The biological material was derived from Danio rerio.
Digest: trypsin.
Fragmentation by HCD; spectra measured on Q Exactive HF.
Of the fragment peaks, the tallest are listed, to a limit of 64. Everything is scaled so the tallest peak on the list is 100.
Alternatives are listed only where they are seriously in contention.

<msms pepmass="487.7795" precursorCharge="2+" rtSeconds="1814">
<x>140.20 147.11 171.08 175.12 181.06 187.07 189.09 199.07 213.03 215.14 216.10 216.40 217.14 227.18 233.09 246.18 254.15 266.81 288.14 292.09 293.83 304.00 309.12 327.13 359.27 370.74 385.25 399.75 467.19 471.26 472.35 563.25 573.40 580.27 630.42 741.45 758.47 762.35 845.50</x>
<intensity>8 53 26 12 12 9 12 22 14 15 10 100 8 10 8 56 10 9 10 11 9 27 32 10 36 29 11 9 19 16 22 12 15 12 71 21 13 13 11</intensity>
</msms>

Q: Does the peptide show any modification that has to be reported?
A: None to report.

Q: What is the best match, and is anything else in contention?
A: ESQGTIIVK 99%

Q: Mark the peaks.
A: y1 at 147.11; a2 at 189.09; b2-H2O at 199.07; internal TI at 215.14; internal SQ at 216.10; internal II at 227.18; y2 at 246.18; b3-H2O at 327.13; y3 at 359.27; y7-H2O²⁺ at 370.74; internal GTII at 385.25; y4 at 472.35; y5 at 573.40; y6 at 630.42; y7-NH3 at 741.45; y7 at 758.47; y8 at 845.50

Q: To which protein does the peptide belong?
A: Neural cell adhesion molecule 1a isoform X1 (ncam1a, A0AB32TEP5), residues 102 to 110.

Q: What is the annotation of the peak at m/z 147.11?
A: Ion y1 is the peak at m/z 147.11: the last residue (K), charge 1+.

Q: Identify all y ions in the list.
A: y1, y2, y3, y4, y5, y6, y7 and y8.